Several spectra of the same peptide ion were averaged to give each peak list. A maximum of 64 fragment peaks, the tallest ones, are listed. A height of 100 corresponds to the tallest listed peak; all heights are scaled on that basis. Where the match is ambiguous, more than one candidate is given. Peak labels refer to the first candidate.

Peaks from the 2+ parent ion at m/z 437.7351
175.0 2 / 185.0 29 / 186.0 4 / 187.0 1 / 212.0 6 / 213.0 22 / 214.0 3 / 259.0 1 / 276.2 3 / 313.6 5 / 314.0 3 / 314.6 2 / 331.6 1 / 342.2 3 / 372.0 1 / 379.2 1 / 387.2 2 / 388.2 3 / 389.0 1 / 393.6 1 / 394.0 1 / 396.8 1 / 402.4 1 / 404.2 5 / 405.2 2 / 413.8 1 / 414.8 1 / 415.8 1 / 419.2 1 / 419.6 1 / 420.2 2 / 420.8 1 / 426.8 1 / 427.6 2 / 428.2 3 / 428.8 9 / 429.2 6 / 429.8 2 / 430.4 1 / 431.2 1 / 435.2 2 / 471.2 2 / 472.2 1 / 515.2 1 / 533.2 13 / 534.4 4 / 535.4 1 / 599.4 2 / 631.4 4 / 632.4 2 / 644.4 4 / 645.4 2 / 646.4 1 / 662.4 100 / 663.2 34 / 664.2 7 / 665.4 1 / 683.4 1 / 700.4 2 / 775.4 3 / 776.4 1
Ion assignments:
276.2,y(2) +TR
404.2,y(3) +Q
533.2,y(4) +E
662.4,y(5) +E
775.4,y(6) +I
388.2,y(6)^2
213.0,b(2) +VI
342.2,b(3) +E
471.2,b(4) +E
644.4,y(5)-H2O
185.0,a(2)
428.8,p-H2O^2
405.2,y(3) isotope
645.4,y(5)-H2O isotope
776.4,y(6) isotope
Likeliest peptide: VIEEQTR (confidence 0.99)
Modified residues: none; Chemical formula: C36H63N11O14; Calculated mass: 873.4556 Da; Residues the ladder does not order: T6-R7

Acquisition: Sample: Danio rerio. MS/MS fragmentation: CID. Low-resolution MS/MS; allow 0.5 m/z on fragment masses.